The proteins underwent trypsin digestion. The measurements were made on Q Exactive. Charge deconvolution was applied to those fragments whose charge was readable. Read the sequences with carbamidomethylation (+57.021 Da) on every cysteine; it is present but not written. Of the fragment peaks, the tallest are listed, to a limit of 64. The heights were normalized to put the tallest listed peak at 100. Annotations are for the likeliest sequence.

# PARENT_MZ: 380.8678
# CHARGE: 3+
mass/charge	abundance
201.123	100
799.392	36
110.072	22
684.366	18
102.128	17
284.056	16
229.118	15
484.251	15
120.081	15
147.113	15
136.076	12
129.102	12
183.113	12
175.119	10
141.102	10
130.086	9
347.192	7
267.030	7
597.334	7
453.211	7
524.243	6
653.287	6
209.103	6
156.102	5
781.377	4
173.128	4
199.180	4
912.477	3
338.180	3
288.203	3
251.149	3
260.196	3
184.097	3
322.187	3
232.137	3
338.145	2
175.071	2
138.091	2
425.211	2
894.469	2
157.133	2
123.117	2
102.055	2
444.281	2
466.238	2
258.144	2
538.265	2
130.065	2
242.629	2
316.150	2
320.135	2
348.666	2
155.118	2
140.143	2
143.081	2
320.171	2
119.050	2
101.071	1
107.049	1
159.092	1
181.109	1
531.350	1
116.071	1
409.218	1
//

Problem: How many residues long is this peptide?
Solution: It has 10 residues.

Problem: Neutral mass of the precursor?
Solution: 1139.582 Da [(m/z − 1.00728) × 3].

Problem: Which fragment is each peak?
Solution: y1 +K = 147.113, y3 +AE = 347.192, y4 +H = 484.251, y4++ = 242.629, y5 +I = 597.334, y6 +S = 684.366, y7 +D = 799.392, y8 +I = 912.477, b2 +DL = 229.118, y1-H2O = 129.102, y1-NH3 = 130.086, y2-H2O = 258.144, y4-H2O = 466.238, y7-H2O = 781.377, y8-H2O = 894.469, a2 = 201.123, int HA-CO = 181.109, int HA = 209.103, int IH = 251.149, int IDS = 316.150, int HAE-H2O = 320.135, int SIH-H2O = 320.171, int IHA = 322.187, int HAE = 338.145, int SIH = 338.180, int SIHA = 409.218, int DSIH = 453.211, imm. E = 102.055, imm. H = 110.072

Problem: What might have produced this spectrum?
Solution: DLIDSIHAEK (firm)

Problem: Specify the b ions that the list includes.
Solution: b2.

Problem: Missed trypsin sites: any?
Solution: Missed sites: 0.

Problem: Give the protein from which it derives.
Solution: Thrombospondin-1 (thbs1b, F1QL35), residues 76 to 85.

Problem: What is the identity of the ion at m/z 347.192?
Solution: The peak at m/z 347.192 belongs to y3, i.e. the last 3 residues (AEK), charge 1+.